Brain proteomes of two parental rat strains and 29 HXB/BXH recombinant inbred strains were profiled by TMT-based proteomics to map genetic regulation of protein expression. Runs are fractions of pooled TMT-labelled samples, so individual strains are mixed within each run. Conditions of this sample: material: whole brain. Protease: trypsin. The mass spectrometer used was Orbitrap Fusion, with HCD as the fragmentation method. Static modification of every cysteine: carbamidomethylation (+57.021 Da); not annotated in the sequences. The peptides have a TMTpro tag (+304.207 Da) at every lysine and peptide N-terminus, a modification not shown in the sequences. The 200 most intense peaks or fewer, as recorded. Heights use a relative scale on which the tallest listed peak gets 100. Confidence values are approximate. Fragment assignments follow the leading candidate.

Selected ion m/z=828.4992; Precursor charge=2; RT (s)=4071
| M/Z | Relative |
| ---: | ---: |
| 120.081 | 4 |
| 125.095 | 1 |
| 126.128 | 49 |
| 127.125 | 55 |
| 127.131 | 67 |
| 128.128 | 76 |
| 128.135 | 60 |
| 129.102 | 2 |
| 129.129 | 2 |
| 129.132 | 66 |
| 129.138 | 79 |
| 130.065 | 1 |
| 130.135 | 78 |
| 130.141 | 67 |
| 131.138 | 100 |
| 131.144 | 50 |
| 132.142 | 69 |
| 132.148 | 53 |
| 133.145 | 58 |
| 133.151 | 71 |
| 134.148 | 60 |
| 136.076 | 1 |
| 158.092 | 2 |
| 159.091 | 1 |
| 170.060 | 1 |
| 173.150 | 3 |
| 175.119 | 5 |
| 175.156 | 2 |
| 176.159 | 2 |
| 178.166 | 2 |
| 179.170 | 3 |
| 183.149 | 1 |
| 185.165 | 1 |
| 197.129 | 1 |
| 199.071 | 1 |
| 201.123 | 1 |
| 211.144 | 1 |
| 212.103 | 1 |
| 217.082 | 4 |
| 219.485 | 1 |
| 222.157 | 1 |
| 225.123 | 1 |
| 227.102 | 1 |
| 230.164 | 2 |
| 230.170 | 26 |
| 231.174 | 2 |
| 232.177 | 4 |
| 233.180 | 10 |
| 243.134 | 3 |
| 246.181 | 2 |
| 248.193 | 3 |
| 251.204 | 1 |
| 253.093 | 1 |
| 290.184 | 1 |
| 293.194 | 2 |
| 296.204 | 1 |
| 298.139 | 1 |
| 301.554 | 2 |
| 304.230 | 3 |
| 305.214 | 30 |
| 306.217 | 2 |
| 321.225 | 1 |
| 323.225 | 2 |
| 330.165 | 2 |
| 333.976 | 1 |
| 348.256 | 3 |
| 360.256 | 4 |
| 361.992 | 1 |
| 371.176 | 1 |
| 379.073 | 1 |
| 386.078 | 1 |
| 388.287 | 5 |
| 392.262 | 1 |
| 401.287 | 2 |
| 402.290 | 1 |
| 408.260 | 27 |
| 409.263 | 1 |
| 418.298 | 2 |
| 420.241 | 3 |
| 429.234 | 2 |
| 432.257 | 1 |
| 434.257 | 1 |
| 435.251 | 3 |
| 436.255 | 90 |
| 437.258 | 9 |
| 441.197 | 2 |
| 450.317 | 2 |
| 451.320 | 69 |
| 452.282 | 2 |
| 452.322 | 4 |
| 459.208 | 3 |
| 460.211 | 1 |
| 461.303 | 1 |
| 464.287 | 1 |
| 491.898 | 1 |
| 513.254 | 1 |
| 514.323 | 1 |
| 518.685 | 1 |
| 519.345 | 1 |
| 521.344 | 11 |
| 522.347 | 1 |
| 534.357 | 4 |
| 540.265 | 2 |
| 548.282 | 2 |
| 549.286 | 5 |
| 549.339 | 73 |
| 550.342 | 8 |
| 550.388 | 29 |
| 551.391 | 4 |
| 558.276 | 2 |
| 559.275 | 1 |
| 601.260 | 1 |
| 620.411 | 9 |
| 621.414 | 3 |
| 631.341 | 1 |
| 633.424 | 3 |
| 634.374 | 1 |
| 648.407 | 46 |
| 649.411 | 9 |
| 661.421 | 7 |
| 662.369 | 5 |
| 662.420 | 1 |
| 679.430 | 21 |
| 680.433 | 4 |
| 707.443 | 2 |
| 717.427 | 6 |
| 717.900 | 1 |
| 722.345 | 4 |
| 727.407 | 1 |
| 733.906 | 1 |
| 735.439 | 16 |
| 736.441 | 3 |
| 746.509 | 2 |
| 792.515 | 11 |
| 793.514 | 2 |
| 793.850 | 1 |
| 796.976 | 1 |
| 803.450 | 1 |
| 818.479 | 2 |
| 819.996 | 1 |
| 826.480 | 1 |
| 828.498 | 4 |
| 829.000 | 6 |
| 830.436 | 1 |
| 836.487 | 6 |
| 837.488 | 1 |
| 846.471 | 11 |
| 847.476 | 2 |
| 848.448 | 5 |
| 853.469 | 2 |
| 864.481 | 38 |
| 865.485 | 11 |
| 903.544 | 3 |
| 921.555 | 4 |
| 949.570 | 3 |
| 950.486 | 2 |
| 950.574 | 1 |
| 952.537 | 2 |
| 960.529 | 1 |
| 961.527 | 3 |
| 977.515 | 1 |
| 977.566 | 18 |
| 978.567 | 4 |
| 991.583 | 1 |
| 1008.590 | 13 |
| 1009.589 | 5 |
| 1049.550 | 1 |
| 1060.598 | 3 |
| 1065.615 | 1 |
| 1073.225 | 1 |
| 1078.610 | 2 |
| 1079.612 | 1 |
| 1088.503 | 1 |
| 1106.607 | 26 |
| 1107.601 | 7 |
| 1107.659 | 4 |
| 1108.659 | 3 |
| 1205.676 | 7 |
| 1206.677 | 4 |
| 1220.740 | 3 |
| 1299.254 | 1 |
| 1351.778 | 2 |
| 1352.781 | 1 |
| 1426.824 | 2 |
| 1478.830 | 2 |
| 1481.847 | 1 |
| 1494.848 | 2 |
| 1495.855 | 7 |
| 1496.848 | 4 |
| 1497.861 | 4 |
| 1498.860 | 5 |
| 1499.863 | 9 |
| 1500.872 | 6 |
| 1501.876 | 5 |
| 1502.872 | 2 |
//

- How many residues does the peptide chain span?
  Number of residues: 9.

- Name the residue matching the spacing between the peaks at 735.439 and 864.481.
  Delta = 129.042; match: glutamate (E) (residue mass 129.043).

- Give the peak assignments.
    451.32 y1 +K
  550.39 y2 +V
  679.43 y3 +E
  792.52 y4 +I
  921.56 y5 +E
  1008.59 y6 +S
  1107.66 y7 +V
  1220.74 y8 +L
  436.26 b1 +M
  549.34 b2 +L
  648.41 b3 +V
  735.44 b4 +S
  864.48 b5 +E
  977.57 b6 +I
  1106.61 b7 +E
  1205.68 b8 +V
  661.42 y3-H2O
  903.54 y5-H2O
  717.43 b4-H2O
  846.47 b5-H2O
  408.26 a1
  521.34 a2
  620.41 a3
  707.44 a4
  836.49 a5
  949.57 a6
  1078.61 a7
  828.50 precursor++
  199.07 int SE-H2O
  217.08 int SE
  225.12 int EI-H2O
  243.13 int EI
  330.17 int SEI
  429.23 int LVSE
  459.21 int SEIE
  305.21 cleaved tag
  126.13 tag reporter
  127.13 tag reporter
  127.13 tag reporter
  128.13 tag reporter
  128.14 tag reporter
  129.13 tag reporter
  129.13 tag reporter
  129.14 tag reporter
  130.14 tag reporter
  130.14 tag reporter
  131.14 tag reporter
  131.14 tag reporter
  132.14 tag reporter
  132.15 tag reporter
  133.15 tag reporter
  133.15 tag reporter
  134.15 tag reporter
  306.22 cleaved tag isotope
  409.26 a1 isotope
  437.26 b1 isotope
  452.32 y1 isotope
  460.21 int SEIE isotope
  522.35 a2 isotope
  550.34 b2 isotope
  551.39 y2 isotope
  621.41 a3 isotope
  649.41 b3 isotope
  662.42 y3-H2O isotope
  680.43 y3 isotope
  736.44 b4 isotope
  793.51 y4 isotope
  829.00 precursor++ isotope
  837.49 a5 isotope
  847.48 b5-H2O isotope
  865.49 b5 isotope
  950.57 a6 isotope
  978.57 b6 isotope
  1009.59 y6 isotope
  1079.61 a7 isotope
  1107.60 b7 isotope
  1108.66 y7 isotope
  1206.68 b8 isotope

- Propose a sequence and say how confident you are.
  MLVSEIEVK, probability 99%

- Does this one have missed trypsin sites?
  It has none.

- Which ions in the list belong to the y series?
  y1, y2, y3, y4, y5, y6, y7 and y8.

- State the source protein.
  Dystonin (Dst, A0A8I5ZQD4), residues 1513 to 1521.